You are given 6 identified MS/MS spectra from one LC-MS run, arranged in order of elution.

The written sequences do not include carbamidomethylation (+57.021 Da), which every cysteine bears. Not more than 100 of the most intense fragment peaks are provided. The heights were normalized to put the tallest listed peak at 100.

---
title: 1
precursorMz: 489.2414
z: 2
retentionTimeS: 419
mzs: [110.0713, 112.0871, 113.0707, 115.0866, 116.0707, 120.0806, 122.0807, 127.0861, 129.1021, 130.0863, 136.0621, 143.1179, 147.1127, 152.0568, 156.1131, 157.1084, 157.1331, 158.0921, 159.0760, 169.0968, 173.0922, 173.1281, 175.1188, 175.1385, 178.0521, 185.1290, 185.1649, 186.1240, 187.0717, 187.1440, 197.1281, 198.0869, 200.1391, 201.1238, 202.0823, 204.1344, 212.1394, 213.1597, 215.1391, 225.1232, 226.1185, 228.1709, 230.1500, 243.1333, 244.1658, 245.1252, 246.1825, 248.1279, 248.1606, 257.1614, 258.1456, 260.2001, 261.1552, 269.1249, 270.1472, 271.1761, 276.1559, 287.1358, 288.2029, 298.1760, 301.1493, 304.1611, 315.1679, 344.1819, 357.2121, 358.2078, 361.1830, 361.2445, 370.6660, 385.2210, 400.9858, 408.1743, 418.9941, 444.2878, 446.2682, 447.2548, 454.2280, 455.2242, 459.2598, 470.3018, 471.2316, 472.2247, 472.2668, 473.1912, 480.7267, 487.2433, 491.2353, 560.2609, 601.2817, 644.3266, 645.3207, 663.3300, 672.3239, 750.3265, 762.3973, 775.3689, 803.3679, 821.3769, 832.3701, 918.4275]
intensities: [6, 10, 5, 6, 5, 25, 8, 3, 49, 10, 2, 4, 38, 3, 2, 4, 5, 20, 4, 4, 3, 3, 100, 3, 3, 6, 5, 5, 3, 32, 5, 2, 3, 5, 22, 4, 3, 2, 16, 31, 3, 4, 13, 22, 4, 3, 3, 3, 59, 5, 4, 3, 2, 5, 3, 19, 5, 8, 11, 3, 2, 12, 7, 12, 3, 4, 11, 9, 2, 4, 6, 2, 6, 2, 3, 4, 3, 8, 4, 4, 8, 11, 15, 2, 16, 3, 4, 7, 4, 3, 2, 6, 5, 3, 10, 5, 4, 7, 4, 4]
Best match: RAMQNAMR - 98%
Explained intensity: 22%; Cleavages seen: 6 of 7; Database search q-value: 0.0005
Peak labels:
| m/z | ion |
|---|---|
| 112.09 | imm R-NH3 |
| 157.11 | y1-H2O |
| 158.09 | y1-NH3 |
| 175.12 | y1 |
| 301.15 | b5^2 |
| 480.73 | precursor-NH3^2 |
| 487.24 | b4 |
| 491.24 | y4 |
| 601.28 | b5 |
| 644.33 | a6 |
| 672.32 | b6 |
| 750.33 | y6 |
| 775.37 | a7 |
| 803.37 | b7 |
| 821.38 | y7 |

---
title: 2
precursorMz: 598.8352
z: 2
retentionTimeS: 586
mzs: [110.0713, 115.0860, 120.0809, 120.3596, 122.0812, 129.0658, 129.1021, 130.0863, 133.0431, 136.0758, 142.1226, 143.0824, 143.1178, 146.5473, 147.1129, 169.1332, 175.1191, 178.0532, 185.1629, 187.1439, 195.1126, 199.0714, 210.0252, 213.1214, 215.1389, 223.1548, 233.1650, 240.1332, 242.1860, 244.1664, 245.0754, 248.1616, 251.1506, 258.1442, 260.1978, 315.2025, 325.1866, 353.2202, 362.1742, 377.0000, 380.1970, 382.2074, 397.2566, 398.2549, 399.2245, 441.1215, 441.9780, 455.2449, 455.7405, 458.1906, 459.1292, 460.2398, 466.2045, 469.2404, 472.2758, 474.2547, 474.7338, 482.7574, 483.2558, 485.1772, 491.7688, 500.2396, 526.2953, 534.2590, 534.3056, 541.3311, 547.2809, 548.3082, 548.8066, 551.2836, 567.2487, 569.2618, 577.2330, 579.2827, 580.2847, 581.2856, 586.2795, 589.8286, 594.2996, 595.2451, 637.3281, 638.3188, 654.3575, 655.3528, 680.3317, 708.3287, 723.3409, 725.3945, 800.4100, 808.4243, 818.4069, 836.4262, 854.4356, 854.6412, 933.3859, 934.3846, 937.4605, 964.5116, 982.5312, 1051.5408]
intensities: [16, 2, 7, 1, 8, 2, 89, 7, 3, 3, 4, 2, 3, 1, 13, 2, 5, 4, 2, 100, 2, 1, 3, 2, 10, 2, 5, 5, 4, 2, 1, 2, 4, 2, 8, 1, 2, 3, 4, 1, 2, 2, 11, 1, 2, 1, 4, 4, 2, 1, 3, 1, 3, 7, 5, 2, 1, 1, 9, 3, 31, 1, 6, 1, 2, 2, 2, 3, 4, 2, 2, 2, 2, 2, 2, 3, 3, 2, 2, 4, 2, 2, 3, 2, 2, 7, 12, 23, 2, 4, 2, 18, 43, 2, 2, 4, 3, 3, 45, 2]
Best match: TIKEAQEHLK - 99%
Explained intensity: 73%; Cleavages seen: 9 of 9; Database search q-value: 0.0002
Peak labels:
| m/z | ion |
|---|---|
| 110.07 | imm H |
| 129.10 | y1-H2O |
| 130.09 | y1-NH3 |
| 147.11 | y1 |
| 187.14 | a2 |
| 215.14 | b2 |
| 223.15 | HL-CO internal |
| 240.13 | KE-H2O internal |
| 242.19 | y2-H2O |
| 251.15 | HL internal |
| 258.14 | KE internal |
| 260.20 | y2 |
| 397.26 | y3 |
| 455.24 | b4-NH3 |
| 458.19 | EAQE internal |
| 460.24 | b8-H2O^2 |
| 466.20 | AQEH internal |
| 469.24 | b8^2 |
| 472.28 | b4 |
| 483.26 | y8-NH3^2 |
| 491.77 | y8^2 |
| 526.30 | y4 |
| 548.31 | y9^2 |
| 548.81 | y9^2+i |
| 589.83 | precursor-H2O^2 |
| 637.33 | y5-NH3 |
| 654.36 | y5 |
| 725.39 | y6 |
| 800.41 | b7 |
| 836.43 | y7-H2O |
| 854.44 | y7 |
| 964.51 | y8-H2O |
| 982.53 | y8 |

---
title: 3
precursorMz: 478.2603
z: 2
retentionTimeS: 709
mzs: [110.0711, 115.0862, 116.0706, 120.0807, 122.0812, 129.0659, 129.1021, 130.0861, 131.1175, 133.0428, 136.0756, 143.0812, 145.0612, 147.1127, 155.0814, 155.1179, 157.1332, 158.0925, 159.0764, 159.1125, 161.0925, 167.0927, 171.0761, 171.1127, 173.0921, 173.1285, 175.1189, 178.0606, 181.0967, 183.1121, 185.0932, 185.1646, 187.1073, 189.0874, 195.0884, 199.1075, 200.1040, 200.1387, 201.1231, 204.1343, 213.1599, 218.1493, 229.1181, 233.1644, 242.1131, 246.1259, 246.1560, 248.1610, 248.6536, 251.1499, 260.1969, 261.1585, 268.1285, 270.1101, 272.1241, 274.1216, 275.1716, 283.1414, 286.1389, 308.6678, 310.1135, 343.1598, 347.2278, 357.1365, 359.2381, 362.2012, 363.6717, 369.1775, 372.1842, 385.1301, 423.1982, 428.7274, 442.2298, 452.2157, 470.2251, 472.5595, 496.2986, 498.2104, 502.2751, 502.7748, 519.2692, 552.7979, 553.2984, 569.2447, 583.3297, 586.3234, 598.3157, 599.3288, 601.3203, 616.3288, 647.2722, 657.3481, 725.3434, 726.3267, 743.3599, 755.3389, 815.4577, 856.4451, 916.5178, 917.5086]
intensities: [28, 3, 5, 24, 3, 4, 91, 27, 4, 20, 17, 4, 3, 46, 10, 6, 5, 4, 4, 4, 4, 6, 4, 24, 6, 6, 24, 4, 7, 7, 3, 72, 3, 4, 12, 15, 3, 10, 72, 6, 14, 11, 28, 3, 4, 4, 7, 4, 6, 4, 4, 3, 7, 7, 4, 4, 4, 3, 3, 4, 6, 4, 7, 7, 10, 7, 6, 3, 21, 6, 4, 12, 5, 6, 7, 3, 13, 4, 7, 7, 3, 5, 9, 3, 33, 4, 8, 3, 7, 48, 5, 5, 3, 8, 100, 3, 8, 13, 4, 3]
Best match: VICSHLAR - 99%
Explained intensity: 34%; Cleavages seen: 7 of 7; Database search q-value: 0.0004
Peak labels:
| m/z | ion |
|---|---|
| 110.07 | imm H |
| 133.04 | imm C(cam) |
| 158.09 | y1-NH3 |
| 175.12 | y1 |
| 185.16 | a2 |
| 213.16 | b2 |
| 246.16 | y2 |
| 248.65 | y4^2 |
| 359.24 | y3 |
| 363.67 | y6-NH3^2 |
| 372.18 | y6^2 |
| 385.13 | CSH internal |
| 428.73 | y7^2 |
| 496.30 | y4 |
| 498.21 | ICSH internal |
| 583.33 | y5 |
| 725.34 | y6-H2O |
| 743.36 | y6 |
| 856.45 | y7 |

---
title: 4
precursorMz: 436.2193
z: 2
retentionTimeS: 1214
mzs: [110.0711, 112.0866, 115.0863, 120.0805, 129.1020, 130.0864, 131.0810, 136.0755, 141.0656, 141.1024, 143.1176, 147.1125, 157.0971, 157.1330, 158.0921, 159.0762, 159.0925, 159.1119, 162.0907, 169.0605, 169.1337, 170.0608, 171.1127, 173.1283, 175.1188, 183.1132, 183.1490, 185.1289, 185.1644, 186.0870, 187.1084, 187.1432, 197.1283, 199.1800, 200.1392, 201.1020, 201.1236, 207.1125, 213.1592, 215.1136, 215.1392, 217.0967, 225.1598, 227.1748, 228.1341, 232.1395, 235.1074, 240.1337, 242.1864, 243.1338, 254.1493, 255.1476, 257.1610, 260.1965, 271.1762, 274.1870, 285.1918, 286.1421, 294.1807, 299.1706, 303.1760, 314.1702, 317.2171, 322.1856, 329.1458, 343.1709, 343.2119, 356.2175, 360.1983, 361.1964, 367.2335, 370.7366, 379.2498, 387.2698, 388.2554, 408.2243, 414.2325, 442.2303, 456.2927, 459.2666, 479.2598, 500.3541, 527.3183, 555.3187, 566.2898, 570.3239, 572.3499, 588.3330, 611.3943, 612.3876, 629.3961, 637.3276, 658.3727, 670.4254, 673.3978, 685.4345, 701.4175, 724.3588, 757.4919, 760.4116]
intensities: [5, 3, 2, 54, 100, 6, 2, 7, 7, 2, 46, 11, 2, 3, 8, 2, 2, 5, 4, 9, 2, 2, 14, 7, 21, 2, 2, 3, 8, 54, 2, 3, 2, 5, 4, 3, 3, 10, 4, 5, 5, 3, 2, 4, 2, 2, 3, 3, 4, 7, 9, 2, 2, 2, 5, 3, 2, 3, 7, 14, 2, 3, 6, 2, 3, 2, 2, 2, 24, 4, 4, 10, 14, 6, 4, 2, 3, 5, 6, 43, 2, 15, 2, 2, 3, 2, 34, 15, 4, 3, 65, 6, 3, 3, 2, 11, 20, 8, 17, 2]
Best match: FSASANFK - 90%
Explained intensity: 25%; Cleavages seen: 7 of 7; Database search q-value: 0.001
Peak labels:
| m/z | ion |
|---|---|
| 120.08 | imm F |
| 129.10 | y1-H2O |
| 130.09 | y1-NH3 |
| 147.11 | y1 |
| 207.11 | a2 |
| 217.10 | b2-H2O |
| 235.11 | b2 |
| 240.13 | y4^2 |
| 294.18 | y2 |
| 408.22 | y3 |
| 479.26 | y4 |
| 566.29 | y5 |
| 637.33 | y6 |
| 724.36 | y7 |

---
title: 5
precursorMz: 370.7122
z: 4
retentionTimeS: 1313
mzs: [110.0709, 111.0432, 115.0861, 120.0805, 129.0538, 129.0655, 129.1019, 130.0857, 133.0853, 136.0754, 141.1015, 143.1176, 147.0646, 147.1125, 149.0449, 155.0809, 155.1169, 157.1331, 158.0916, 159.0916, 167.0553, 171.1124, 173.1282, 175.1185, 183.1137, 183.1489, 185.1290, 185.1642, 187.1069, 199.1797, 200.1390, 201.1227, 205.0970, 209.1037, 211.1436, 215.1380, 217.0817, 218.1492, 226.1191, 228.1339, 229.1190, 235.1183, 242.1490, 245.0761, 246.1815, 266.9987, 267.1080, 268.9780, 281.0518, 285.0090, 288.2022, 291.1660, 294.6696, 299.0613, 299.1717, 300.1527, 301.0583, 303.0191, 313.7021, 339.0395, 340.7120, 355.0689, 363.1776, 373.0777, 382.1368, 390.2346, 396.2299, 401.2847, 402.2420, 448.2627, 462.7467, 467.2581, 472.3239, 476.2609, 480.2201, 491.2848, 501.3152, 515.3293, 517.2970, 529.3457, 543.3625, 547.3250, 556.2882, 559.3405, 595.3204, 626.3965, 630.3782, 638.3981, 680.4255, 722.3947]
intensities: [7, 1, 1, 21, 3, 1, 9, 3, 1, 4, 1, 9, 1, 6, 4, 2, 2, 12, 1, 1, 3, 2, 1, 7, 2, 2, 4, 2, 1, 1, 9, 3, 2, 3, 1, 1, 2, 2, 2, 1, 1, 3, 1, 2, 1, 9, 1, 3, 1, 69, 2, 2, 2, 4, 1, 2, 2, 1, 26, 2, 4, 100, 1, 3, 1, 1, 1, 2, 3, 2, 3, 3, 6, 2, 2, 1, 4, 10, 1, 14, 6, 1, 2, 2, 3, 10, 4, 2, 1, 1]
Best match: AVTDVLRHPTVGSK - 90%
Explained intensity: 9%; Cleavages seen: 7 of 13; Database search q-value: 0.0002
Peak labels:
| m/z | ion |
|---|---|
| 110.07 | imm H |
| 129.10 | y1-H2O |
| 130.09 | y1-NH3 |
| 143.12 | a2 |
| 147.11 | y1 |
| 171.11 | b2 |
| 187.11 | y4-NH3^2 |
| 291.17 | y3 |
| 294.67 | y6^2 |
| 390.23 | y4 |
| 491.28 | y5 |
| 547.33 | y10^2 |

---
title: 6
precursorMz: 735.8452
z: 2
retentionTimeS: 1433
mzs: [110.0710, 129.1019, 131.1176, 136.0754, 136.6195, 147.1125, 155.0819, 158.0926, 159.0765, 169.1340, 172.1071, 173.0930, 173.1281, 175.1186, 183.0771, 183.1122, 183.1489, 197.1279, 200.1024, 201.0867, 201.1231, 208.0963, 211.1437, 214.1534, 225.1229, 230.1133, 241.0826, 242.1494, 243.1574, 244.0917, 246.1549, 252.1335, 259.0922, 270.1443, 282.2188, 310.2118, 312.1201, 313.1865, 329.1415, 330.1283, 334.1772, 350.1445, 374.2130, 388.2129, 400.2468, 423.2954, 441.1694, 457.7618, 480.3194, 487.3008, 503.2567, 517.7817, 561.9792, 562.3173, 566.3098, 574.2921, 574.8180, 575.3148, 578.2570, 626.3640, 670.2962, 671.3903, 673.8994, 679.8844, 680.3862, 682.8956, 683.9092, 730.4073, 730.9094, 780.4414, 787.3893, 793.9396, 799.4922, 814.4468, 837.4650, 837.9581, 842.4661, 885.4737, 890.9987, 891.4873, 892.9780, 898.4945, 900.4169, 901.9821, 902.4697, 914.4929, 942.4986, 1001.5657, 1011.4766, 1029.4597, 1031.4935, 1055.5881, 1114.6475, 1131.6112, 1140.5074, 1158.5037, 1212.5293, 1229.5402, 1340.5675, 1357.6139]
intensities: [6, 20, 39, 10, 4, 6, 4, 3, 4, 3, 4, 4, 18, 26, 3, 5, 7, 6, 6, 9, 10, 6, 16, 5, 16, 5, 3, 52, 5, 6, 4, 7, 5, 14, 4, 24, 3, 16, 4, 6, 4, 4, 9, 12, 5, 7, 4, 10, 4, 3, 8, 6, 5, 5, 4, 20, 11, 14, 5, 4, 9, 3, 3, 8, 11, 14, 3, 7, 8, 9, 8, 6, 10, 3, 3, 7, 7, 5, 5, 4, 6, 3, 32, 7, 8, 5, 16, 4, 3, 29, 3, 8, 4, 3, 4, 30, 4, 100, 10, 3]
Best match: IQAEEYYAEQAR - 99%
Explained intensity: 44%; Cleavages seen: 9 of 11; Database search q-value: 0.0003
Peak labels:
| m/z | ion |
|---|---|
| 136.08 | imm Y |
| 158.09 | y1-NH3 |
| 172.11 | QA-CO internal |
| 173.09 | AE-CO internal |
| 175.12 | y1 |
| 183.08 | AE-H2O internal |
| 200.10 | QA internal |
| 201.09 | AE internal |
| 214.15 | a2 |
| 225.12 | b2-NH3 |
| 241.08 | EE-H2O internal |
| 242.15 | b2 |
| 246.15 | y2 |
| 259.09 | EE internal |
| 312.12 | AEE-H2O internal |
| 313.19 | b3 |
| 330.13 | AEE internal |
| 374.21 | y3 |
| 503.26 | y4 |
| 574.29 | y5 |
| 670.30 | y11-H2O^2 |
| 900.42 | y7 |
| 1029.46 | y8 |
| 1158.50 | y9 |
| 1229.54 | y10 |
| 1340.57 | y11-NH3 |

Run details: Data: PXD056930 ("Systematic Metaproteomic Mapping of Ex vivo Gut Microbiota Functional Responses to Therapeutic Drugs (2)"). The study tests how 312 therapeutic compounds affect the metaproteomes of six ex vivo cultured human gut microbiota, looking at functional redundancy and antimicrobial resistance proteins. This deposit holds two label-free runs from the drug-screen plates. The sample: organism: human gut metagenome; material: feces (ex vivo cultured gut microbiota). The peptides come from proteins digested with trypsin. Which instrument and fragmentation? Orbitrap Exploris 480 and HCD.